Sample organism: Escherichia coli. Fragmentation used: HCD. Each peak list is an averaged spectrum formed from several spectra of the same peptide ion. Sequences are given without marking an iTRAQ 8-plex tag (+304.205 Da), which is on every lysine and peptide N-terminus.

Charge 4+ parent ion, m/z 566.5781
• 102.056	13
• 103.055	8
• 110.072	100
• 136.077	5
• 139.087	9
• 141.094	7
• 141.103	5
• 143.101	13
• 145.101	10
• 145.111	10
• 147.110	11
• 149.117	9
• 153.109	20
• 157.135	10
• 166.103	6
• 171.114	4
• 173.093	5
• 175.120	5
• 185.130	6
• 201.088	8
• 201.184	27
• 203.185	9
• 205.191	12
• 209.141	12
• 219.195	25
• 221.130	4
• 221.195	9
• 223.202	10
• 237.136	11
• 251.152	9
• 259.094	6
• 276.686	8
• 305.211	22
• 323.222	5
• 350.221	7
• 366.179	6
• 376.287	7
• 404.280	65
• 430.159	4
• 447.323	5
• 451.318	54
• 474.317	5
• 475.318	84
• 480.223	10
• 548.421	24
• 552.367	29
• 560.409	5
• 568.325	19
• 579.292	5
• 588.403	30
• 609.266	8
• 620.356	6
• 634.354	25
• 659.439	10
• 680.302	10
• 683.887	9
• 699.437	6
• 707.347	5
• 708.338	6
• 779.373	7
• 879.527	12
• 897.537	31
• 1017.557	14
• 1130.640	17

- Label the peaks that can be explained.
  451.318 y1, 552.367 y2, 276.686 y2^2, 699.437 y3, 350.221 y3^2, 897.537 y5, 404.280 b1, 475.318 b2, 588.403 b3, 659.439 b4, 1017.557 b7, 1130.640 b8, 634.354 b9^2, 683.887 b10^2, 879.527 y5-H2O, 376.287 a1, 447.323 a2, 560.409 a3, 157.135 internal AL-CO, 173.093 internal AE-CO, 185.130 internal AL, 201.088 internal AE, 209.141 internal HV-CO, 237.136 internal HV, 251.152 internal LH, 366.179 internal DLH, 430.159 internal AEND, 480.223 internal NDLH, 102.056 immonium E, 110.072 immonium H, 305.211 whole tag

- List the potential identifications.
  VALAENDLHVPTFTK
Posterior probability: 99%

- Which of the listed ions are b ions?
  b1, b2, b3, b4, b7, b8, b9 and b10.

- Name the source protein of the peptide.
  NADH-quinone oxidoreductase subunit C/D (nuoC, P33599), residues 111 to 125.